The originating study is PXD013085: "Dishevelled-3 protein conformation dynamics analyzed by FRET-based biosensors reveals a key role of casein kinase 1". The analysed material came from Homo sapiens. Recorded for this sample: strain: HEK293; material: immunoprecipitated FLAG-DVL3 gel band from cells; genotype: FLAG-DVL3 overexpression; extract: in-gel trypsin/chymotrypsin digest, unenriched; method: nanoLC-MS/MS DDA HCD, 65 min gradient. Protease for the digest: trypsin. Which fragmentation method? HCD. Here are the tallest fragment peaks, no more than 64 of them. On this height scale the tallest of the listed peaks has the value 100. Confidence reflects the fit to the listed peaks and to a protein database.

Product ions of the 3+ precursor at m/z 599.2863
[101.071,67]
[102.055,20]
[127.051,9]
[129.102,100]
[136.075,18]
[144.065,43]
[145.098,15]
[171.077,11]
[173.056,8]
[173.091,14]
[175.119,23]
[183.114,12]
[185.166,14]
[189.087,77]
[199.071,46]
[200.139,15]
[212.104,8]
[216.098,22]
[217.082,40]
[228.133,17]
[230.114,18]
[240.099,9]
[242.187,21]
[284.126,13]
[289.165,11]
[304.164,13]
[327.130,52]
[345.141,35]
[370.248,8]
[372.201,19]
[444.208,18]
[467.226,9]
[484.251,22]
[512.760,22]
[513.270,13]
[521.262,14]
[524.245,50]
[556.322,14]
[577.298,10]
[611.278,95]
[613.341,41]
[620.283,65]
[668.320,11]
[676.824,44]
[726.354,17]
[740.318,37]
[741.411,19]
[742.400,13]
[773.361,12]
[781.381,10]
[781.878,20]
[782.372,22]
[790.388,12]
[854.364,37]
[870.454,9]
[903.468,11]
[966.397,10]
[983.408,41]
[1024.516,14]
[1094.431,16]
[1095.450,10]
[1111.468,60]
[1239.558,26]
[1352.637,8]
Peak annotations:
175.119  y1 +R
304.164  y2 +E
467.226  y3 +Y
524.245  y4 +G
611.278  y5 +S
740.318  y6 +E
854.364  y7 +N
983.408  y8 +E
1111.468  y9 +Q
1239.558  y10 +K
620.283  y10++
1352.637  y11 +I
676.824  y11++
726.354  y12++ +V
790.388  y13++ +Q
217.082  b2 +DT
345.141  b3 +Q
444.208  b4 +V
1094.431  y9-NH3
781.381  y13-H2O++
781.878  y13-NH3++
199.071  b2-H2O
327.130  b3-H2O
189.087  a2
200.139  QV-CO internal
212.104  TQ-H2O internal
228.133  QV internal
230.114  TQ internal
242.187  IK internal
101.071  imm. Q
102.055  imm. E
136.075  imm. Y
Candidate peptides:
* DTQVIKQENESGYER [0.99]
Theoretical neutral mass: 1794.8384 Da; Error: -0.8 ppm; Share of listed intensity explained: 64%; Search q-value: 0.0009; Source protein: Heterogeneous nuclear ribonucleoprotein U-like protein 1 (HNRNPUL1, Q9BUJ2); Precursor neutral mass: 1794.837 Da; Order not fixed by the main ion series: D1-T2